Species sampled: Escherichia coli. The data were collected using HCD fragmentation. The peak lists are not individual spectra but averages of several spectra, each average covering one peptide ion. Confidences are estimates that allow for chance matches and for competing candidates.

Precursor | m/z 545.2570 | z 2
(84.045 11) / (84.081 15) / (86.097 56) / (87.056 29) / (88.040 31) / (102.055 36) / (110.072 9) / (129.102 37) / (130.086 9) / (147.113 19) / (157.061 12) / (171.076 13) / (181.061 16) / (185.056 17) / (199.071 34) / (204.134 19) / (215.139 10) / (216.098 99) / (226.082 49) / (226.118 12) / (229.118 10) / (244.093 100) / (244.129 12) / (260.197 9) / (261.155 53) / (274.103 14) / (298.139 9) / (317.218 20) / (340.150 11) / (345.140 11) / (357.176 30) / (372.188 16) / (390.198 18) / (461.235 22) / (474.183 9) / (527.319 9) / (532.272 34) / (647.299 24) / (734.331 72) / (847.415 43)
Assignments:
147.113 → y1
260.197 → y2
129.102 → y1-H2O
130.086 → y1-NH3
84.081 → imm(K-NH3)
86.097 → imm(L/I)
88.040 → imm(D)
110.072 → imm(H)
Possible identities:
- MMHTDVDLK (confidence 0.90)
Molecular formula: C45H76N12O15S2
Matched intensity: 17%
Cleavages seen: 2 of 8
Order not shown by the fragments: M1-D7